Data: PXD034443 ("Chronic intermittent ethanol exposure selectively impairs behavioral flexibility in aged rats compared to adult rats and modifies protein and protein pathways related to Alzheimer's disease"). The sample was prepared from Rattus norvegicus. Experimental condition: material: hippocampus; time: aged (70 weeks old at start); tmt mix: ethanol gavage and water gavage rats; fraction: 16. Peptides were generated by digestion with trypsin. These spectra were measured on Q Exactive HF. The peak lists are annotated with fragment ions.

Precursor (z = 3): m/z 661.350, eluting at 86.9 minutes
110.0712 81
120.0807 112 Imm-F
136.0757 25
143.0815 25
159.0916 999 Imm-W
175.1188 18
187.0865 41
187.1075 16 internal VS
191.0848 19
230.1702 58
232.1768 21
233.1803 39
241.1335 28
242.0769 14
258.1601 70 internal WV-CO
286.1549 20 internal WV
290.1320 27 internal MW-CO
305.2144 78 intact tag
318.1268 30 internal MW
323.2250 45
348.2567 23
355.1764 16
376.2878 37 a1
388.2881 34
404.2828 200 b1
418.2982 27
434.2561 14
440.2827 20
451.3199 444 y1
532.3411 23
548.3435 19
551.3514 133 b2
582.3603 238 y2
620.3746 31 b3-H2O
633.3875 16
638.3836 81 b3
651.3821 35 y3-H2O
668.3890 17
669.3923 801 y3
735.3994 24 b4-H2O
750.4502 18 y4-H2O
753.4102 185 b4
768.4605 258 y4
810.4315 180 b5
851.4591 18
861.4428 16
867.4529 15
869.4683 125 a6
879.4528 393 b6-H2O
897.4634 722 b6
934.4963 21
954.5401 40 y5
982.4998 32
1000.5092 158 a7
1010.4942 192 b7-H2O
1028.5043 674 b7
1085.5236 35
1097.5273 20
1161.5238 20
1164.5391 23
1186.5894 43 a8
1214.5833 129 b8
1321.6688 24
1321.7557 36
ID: (+304.21)-VFSDGSMWVSMK(+304.21) (99%)
Monoisotopic mass: 1981.0298 Da | Matched intensity: 88% | Bond coverage: 11 of 11 | Protein match: Sacsin (Sacs, D4A1D3) | Position in protein: 1988-1999 | Measured neutral mass: 1981.028 Da | Residues whose order the peaks leave open: none